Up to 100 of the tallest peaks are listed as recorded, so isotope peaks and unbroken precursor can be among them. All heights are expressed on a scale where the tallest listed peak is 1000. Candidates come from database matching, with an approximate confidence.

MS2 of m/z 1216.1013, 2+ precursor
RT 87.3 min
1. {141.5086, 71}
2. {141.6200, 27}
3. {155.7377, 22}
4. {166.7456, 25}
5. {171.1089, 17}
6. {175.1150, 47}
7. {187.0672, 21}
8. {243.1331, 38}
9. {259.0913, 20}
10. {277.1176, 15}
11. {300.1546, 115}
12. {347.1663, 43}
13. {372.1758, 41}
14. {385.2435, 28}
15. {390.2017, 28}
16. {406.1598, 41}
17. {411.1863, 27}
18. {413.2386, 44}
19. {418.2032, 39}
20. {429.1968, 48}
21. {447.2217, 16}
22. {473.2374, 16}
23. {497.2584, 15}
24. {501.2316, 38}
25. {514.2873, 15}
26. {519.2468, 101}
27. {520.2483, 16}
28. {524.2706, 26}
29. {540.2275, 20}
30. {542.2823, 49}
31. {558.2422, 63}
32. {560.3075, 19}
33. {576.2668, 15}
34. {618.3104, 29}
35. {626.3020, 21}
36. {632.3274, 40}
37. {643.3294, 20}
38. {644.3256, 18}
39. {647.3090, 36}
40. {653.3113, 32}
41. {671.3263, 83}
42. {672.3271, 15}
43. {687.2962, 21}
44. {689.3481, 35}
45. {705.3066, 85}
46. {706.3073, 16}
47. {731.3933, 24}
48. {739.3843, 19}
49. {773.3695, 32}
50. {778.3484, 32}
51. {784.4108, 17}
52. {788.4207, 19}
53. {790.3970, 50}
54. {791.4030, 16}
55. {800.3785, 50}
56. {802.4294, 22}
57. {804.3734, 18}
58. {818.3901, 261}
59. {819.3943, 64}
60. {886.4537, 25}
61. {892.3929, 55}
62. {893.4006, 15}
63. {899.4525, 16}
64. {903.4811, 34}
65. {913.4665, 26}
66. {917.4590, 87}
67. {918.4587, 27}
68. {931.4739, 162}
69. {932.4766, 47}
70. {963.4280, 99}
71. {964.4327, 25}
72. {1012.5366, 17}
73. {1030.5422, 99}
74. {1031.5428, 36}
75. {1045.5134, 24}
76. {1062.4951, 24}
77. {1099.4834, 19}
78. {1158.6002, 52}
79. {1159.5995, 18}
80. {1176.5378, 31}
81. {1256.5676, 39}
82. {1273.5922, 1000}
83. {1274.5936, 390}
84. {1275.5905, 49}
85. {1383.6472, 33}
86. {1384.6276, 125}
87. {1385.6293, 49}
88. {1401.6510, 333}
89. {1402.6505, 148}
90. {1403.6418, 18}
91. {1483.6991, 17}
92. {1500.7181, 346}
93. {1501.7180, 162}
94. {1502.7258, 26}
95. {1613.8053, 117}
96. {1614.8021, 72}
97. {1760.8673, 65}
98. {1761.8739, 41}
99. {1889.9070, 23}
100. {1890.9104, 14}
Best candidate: LGEIEEFIVQPNVANMQTAGDR, 0.99
PTMs: none; Chemical formula: C104H167N29O36S; Calculated mass: 2430.1849 Da; Mass error: +1.3 ppm; Matched intensity: 83%; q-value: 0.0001; Protein match: Clathrin heavy chain (AXG93_2402s1260, A0A176VTJ1); Species: Marchantia polymorpha; Precursor neutral mass: 2430.188 Da; Order not shown by the fragments: L1-E3, G20-R22
Ions assigned:
y12	1273.59
y12 13C	1274.59
y14	1500.72
y13	1401.65
b7	818.39
b8	931.47
y14 13C	1501.72
y13 13C	1402.65
y13-NH3	1384.63
y15	1613.81
b3	300.15
y5	519.25
y9	963.43
b9	1030.54
b6	671.33
y15 13C	1614.80
y16	1760.87
b7 13C	819.39
y8	892.39
b10	1158.60
a7	790.40
b7-H2O	800.38
y12 13C2	1275.59
y13-NH3 13C	1385.63
b5	542.28
int GEIE	429.20
b8 13C	932.48
b4	413.24
y3	347.17
int EEF	406.16
int EIE	372.18
y16 13C	1761.87
y4	418.20
y12-NH3	1256.57
int EI	243.13
b9 13C	1031.54
y6	647.31
a8	903.48
y13-H2O	1383.65
b6-H2O	653.31
y7	778.35
y11	1176.54
int EFI	390.20
a4	385.24
b8-H2O	913.47
y14 13C2	1502.73
b5-H2O	524.27
y9 13C	964.43
y10	1062.50
y17	1889.91
int EE	259.09
a6	643.33
b10 13C	1159.60
y13 13C2	1403.64
y14-NH3	1483.70
b9-H2O	1012.54
y5 13C	520.25
a7 13C	791.40
a5	514.29
int EF	277.12
b6 13C	672.33
y8 13C	893.40
y17 13C	1890.91

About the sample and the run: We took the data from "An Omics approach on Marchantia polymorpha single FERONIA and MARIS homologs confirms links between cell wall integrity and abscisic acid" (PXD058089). The sample under study is from Marchantia polymorpha. Cleaved with trypsin. Tandem mass spectra were obtained on Q Exactive Plus by means of HCD fragmentation.